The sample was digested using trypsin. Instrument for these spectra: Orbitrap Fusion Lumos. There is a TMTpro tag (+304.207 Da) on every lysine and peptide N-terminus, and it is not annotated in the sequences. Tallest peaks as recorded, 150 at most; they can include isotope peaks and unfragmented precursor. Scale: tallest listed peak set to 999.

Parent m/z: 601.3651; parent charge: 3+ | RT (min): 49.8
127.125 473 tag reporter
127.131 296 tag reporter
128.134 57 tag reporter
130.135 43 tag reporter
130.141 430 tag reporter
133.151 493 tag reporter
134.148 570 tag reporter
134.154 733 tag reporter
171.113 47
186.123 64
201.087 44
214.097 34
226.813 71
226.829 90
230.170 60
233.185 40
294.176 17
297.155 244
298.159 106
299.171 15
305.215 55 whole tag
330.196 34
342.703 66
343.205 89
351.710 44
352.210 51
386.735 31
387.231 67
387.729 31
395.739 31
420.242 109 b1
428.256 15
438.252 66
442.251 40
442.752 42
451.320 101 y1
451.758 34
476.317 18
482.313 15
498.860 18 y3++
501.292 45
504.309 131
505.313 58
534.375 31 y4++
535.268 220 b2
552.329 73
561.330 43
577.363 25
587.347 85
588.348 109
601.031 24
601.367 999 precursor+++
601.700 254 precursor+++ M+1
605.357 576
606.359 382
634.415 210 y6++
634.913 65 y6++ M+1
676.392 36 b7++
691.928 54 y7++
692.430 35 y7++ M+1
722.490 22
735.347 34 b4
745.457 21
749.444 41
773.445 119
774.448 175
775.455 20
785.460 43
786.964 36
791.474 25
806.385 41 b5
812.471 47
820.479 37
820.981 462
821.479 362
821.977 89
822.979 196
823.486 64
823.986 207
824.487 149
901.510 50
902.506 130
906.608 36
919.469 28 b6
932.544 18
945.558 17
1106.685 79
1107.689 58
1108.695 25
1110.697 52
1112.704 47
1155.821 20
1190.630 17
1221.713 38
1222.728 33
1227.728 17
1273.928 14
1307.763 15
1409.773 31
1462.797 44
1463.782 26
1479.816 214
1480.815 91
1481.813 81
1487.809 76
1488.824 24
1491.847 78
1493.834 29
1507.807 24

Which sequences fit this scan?
DDAEALKK, 99%

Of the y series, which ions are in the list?
y1, y3, y4, y6 and y7.

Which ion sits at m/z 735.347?
m/z 735.347 is due to b4, that is, the first 4 residues (DDAE), charge 1+.